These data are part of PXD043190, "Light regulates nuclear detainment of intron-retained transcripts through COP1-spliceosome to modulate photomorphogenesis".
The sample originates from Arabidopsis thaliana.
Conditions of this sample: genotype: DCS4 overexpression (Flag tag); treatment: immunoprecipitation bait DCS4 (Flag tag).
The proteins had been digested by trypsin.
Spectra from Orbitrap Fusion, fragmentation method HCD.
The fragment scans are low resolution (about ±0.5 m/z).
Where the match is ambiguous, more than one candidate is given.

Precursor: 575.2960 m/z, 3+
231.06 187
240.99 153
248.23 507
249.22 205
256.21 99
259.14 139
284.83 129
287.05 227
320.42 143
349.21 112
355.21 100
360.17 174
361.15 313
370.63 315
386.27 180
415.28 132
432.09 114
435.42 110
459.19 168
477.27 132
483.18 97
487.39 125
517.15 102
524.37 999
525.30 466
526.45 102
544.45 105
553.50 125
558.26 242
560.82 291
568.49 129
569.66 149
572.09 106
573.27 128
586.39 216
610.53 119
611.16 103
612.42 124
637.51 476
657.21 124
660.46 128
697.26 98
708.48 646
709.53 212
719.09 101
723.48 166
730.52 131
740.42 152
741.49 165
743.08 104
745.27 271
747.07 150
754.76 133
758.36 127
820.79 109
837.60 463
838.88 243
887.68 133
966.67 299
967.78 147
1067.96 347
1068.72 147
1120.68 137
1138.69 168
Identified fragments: 248.23 y2; 256.21 b3; 320.42 b8-18^2+; 361.15 y3; 370.63 b9-18^2+; 435.42 b10-18^2+; 524.37 y4; 525.30 y4 M+1; 544.45 b12^2+; 586.39 b7; 637.51 y5; 708.48 y6; 709.53 y6 M+1; 740.42 b9-18; 837.60 y7; 966.67 y8; 967.78 y8 M+1; 1138.69 y10
Potential peptides:
#1 VVGGGDTATEEALYLTK	0.99
Mods: none | Chemical formula: C75H122N18O28 | Monoisotopic mass: 1722.8676 Da | Mass error: -0.8 ppm | Cleavages seen: 9 of 16 | Cleavage: one end was not made by the enzyme | Residues the ladder does not order: V1-G3, G4-T7, A8-T9, T16-K17